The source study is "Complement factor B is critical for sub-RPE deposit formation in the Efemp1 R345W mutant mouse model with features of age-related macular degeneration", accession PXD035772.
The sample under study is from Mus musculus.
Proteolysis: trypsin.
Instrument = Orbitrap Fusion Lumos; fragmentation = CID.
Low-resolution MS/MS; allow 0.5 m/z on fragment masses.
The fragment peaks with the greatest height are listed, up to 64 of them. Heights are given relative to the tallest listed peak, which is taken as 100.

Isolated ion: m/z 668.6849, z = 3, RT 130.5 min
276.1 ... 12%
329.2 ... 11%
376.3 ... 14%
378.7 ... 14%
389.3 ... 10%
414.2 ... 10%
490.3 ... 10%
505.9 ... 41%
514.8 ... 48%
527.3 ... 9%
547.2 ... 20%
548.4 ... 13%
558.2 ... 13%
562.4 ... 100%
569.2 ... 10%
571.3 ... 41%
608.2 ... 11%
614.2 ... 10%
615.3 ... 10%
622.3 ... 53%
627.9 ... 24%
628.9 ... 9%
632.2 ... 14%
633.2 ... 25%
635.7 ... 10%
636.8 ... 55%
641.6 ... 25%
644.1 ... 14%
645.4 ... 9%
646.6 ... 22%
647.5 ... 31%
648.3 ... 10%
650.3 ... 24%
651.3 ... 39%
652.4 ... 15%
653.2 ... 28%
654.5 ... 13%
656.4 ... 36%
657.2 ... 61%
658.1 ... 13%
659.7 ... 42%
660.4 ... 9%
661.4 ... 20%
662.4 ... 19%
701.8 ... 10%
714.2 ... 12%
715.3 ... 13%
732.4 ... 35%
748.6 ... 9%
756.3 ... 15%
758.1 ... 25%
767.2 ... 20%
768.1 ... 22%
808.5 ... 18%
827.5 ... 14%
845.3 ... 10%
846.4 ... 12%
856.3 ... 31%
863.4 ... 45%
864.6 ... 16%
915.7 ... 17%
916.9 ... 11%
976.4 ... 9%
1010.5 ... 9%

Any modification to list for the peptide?
Yes. To report: a TMT 6/10/11-plex tag on the N-terminus.

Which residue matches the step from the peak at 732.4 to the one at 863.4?
Subtraction gives 131.0, which matches the residue mass of methionine (M) (131.0).

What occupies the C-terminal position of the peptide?
The residue is arginine (R).

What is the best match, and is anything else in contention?
1. (tmt)-VSPQDANSLMANGTLTR (confidence 99%)

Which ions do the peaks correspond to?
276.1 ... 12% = y2
329.2 ... 11% = b1
376.3 ... 14% = ?
378.7 ... 14% = ?
389.3 ... 10% = y3
414.2 ... 10% = ?
490.3 ... 10% = y4
505.9 ... 41% = b8-H2O++
514.8 ... 48% = b8++
527.3 ... 9% = ?
547.2 ... 20% = y5
548.4 ... 13% = ?
558.2 ... 13% = ?
562.4 ... 100% = b9-H2O++
569.2 ... 10% = ?
571.3 ... 41% = b9++
608.2 ... 11% = ?
614.2 ... 10% = ?
615.3 ... 10% = ?
622.3 ... 53% = ?
627.9 ... 24% = ?
628.9 ... 9% = ?
632.2 ... 14% = ?
633.2 ... 25% = ?
635.7 ... 10% = ?
636.8 ... 55% = b10++
641.6 ... 25% = ?
644.1 ... 14% = ?
645.4 ... 9% = ?
646.6 ... 22% = ?
647.5 ... 31% = ?
648.3 ... 10% = ?
650.3 ... 24% = ?
651.3 ... 39% = ?
652.4 ... 15% = ?
653.2 ... 28% = ?
654.5 ... 13% = ?
656.4 ... 36% = ?
657.2 ... 61% = ?
658.1 ... 13% = ?
659.7 ... 42% = ?
660.4 ... 9% = ?
661.4 ... 20% = y6
662.4 ... 19% = ?
701.8 ... 10% = ?
714.2 ... 12% = ?
715.3 ... 13% = y7-NH3
732.4 ... 35% = y7
748.6 ... 9% = ?
756.3 ... 15% = ?
758.1 ... 25% = b13++
767.2 ... 20% = ?
768.1 ... 22% = ?
808.5 ... 18% = b14++
827.5 ... 14% = b6
845.3 ... 10% = ?
846.4 ... 12% = ?
856.3 ... 31% = ?
863.4 ... 45% = y8
864.6 ... 16% = y8 isotope
915.7 ... 17% = b16++
916.9 ... 11% = ?
976.4 ... 9% = ?
1010.5 ... 9% = ?

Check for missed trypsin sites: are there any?
It has none.

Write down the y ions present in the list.
y2, y3, y4, y5, y6, y7 and y8.